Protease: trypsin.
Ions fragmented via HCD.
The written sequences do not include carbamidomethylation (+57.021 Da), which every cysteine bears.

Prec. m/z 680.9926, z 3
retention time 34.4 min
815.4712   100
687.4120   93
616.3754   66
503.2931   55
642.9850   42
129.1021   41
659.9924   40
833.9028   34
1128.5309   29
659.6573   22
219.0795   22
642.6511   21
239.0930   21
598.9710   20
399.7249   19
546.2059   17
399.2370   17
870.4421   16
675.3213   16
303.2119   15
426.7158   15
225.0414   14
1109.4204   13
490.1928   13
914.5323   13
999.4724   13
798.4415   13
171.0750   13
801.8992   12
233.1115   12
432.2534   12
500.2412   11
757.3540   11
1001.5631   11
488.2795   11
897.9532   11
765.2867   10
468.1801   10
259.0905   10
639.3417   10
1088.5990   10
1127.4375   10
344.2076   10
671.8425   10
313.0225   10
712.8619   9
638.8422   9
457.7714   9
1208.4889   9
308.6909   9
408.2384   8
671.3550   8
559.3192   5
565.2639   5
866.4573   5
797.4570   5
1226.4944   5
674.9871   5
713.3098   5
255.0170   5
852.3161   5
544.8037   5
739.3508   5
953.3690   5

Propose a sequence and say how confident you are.
#1 DMKDQM(+15.99)STSSVQALAERK (confidence 99%)

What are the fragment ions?
303.21 y2
432.25 y3
503.29 y4
616.38 y5
308.69 y5^2
687.41 y6
344.21 y6^2
815.47 y7
408.24 y7^2
914.53 y8
457.77 y8^2
1001.56 y9
1088.60 y10
544.80 y10^2
638.84 y12^2
833.90 y15^2
897.95 y16^2
598.97 y16^3
642.65 y17^3
490.19 b4
765.29 b6
852.32 b7
953.37 b8
1127.44 b10
1226.49 b11
129.10 y1-H2O
797.46 y7-H2O
798.44 y7-NH3
399.24 y7-H2O^2
399.72 y7-NH3^2
801.90 y15-CH4SO^2
468.18 b8-H2O^2
1109.42 b10-H2O
1208.49 b11-H2O
219.08 a2
659.66 prec-CH4SO^3
674.99 prec-H2O^3
675.32 prec-NH3^3
639.34 y12^2+i
642.99 y17^3+i
659.99 prec-CH4SO^3+i